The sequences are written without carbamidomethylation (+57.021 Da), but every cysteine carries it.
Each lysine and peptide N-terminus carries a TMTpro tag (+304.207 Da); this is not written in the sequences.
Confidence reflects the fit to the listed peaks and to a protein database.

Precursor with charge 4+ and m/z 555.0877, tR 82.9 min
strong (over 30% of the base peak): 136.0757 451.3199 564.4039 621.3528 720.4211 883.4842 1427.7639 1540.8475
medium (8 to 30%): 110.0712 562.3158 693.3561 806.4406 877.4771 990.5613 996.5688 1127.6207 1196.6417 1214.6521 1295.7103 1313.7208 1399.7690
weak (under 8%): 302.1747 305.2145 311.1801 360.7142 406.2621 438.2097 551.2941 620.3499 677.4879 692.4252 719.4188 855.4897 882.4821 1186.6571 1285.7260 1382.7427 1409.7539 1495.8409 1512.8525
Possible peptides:
#1 QEMIAIHSVNLLLK	very strong
PTMs: only the fixed ones
Calculated monoisotopic mass: 2216.3212 Da
From protein: Vacuolar protein sorting 13 homolog C (Vps13c, A0A8I5ZMR7)
Protein positions: 3325-3338
Taxon: Rattus norvegicus
Order taken from the database: Q1-E2
Explained peaks: 1427.7639 b10 | 564.4039 y2 | 451.3199 y1 | 1540.8475 b11 | 990.5613 b6 | 877.4771 b5 | 1214.6521 b8 | 1295.7103 b9-18 | 1127.6207 b7 | 1196.6417 b8-18 | 110.0712 immonium H | 1399.7690 a10 | 693.3561 b3 | 806.4406 b4 | 562.3158 b2 | 1313.7208 b9 | 1409.7539 b10-18 | 1512.8525 a11 | 438.2097 internal HSVN | 1186.6571 a8 | 305.2145 intact tag | 677.4879 y3 | 1285.7260 a9

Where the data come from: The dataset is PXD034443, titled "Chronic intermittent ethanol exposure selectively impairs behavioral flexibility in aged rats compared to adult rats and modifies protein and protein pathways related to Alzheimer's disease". The sample was taken from Rattus norvegicus. Recorded for this sample: material: hippocampus; time: aged (70 weeks old at start); tmt mix: ethanol gavage and water gavage rats; fraction: 5. Digestion of the proteins employed trypsin. Source instrument: Q Exactive HF.